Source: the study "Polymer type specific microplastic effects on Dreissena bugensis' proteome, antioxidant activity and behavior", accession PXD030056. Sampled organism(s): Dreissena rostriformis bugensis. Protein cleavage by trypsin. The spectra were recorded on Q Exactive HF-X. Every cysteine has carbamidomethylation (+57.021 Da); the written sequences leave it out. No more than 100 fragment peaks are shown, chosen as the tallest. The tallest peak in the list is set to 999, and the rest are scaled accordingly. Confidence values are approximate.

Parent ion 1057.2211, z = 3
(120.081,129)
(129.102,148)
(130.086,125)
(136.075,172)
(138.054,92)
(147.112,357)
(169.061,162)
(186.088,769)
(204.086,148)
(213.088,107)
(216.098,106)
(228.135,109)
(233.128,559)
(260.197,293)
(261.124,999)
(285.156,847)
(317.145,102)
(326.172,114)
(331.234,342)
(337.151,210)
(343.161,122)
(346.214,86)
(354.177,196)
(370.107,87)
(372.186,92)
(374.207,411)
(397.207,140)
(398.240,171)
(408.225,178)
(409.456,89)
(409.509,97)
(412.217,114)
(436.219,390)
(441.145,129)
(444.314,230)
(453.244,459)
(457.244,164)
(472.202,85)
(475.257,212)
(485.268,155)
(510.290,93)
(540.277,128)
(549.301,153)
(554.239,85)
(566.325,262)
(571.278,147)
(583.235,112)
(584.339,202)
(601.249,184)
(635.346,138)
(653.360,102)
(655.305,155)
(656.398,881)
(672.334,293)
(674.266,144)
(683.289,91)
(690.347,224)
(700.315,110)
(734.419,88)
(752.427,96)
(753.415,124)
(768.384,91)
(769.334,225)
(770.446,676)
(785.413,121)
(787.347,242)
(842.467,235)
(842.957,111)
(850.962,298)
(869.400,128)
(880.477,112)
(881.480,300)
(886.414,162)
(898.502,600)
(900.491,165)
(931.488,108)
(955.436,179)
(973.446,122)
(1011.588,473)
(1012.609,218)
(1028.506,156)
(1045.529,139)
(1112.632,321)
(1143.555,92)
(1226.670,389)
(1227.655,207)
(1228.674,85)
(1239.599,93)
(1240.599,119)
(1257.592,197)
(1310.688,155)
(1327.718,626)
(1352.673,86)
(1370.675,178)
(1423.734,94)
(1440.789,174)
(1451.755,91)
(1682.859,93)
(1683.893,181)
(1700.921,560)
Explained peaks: int. PY at 261.124; y6 at 656.398; b3 at 285.156; b2 at 186.088; b8 at 770.446; y12 at 1327.718; y8 at 898.502; y15 at 1700.921; int. PY-CO at 233.128; y9 at 1011.588; int. LQNP at 453.244; int. PYI at 374.207; y11 at 1226.670; y1 at 147.112; y3 at 331.234; y10 at 1112.632; b9-H2O at 881.480; y15 2+ at 850.962; y2 at 260.197; b6-H2O at 566.325; y4 at 444.314; int. PYITNT at 690.347; int. PYIT at 475.257; b6 at 584.339; b12 at 1257.592; y15-NH3 at 1683.893; b13 at 1370.675; y13 at 1440.789; imm(Y) at 136.075; b4 at 398.240; y16 2+ at 900.491; b2-NH3 at 169.061; y12-NH3 at 1310.688; b5 at 485.268; y1-H2O at 129.102; int. PDLA at 397.207; y1-NH3 at 130.086; b8-NH3 at 753.415; int. DNI at 343.161; int. PDL at 326.172; y8-H2O at 880.477; int. QV at 228.135; int. PD at 213.088; int. TN at 216.098; b7-H2O at 653.360; int. TNT at 317.145; b8-H2O at 752.427; int. PDLAL at 510.290; b11 at 1143.555; b13-H2O at 1352.673; int. EDNI at 472.202
First choice: GQVLSVSVEEDNIVPYITNTLQNPDLALK (firm, 99%)
Modified residues: none
Formula: C140H229N35O48
Precursor error: -4.4 ppm
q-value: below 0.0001
Precursor neutral mass: 3168.641 Da